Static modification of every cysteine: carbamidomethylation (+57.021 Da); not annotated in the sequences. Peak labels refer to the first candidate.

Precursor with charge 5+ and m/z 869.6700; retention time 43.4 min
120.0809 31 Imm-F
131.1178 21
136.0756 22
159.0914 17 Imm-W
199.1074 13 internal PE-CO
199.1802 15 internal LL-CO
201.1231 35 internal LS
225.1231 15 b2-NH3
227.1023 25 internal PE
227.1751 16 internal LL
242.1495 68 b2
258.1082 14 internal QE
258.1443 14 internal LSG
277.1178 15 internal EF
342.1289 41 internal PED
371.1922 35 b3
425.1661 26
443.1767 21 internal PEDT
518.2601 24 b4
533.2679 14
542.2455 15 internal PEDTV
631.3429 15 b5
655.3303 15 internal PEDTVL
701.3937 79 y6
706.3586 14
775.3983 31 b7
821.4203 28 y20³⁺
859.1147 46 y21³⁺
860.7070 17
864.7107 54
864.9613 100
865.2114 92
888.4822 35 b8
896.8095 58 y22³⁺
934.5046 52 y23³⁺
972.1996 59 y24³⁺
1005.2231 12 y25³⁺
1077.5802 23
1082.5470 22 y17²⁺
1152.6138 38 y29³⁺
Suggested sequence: IQEFLSGLPEDTVLLLLNAIHFQGFWRNKFDPSLTQR isolated at M+1 (85%)
Modifications: none | Elemental formula: C202H308N52O55 | Intensity explained: 70% | From protein: Alpha-2-antiplasmin (SERPINF2, P08697) | Residues: 216-252 | Taxon: Homo sapiens | Stretches of unproven order: I1-Q2, S6-G7, P9-T12, N18-I20, H21-D31, P32-R37

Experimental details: In terms of species, the sample is from Homo sapiens. The digestion used trypsin. The spectra were recorded with HCD fragmentation.